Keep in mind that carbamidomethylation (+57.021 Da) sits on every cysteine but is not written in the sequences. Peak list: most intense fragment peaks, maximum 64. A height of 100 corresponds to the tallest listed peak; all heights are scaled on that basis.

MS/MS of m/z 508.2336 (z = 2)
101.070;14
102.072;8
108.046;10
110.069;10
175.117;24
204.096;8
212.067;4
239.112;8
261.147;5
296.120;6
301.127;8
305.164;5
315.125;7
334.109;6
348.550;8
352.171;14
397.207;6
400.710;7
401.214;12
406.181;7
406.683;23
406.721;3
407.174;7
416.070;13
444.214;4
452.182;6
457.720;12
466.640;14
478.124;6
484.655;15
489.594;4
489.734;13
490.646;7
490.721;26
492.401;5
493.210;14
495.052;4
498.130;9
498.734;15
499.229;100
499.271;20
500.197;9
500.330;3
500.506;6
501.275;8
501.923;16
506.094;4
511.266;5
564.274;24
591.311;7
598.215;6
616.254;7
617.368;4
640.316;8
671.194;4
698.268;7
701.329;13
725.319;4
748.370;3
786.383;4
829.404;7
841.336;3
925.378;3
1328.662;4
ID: EGQHYPER
Chance of being right: 99%
PTMs: none | Monoisotopic mass: 1014.4519 Da | Precursor mass error: +0.7 ppm | Explained intensity: 38% | Bonds covered: 5 of 7 | Source protein: Scaffold attachment factor B1 (SAFB, Q15424) | Protein positions: 776-783 | Protein's organism: Homo sapiens
Fragment ions: 175.117 (y1), 401.214 (y3), 564.274 (y4), 701.329 (y5), 829.404 (y6), 315.125 (b3), 452.182 (b4), 841.336 (b7), 406.683 (y6-NH3^2+), 598.215 (b5-NH3), 499.229 (prec-H2O^2+), 101.070 (imm. Q), 110.069 (imm. H)

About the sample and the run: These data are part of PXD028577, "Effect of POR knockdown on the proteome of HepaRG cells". The material is from Homo sapiens. Proteomic effects of CRISPR/Cas9-mediated POR knockdown in the human hepatic cell line HepaRG were studied. Two independent POR knockdown lines were compared with a vector control line using label-free LC-MS/MS, with three biological replicates each. Enzyme: trypsin. Data acquired on 6550 iFunnel Q-TOF LC/MS.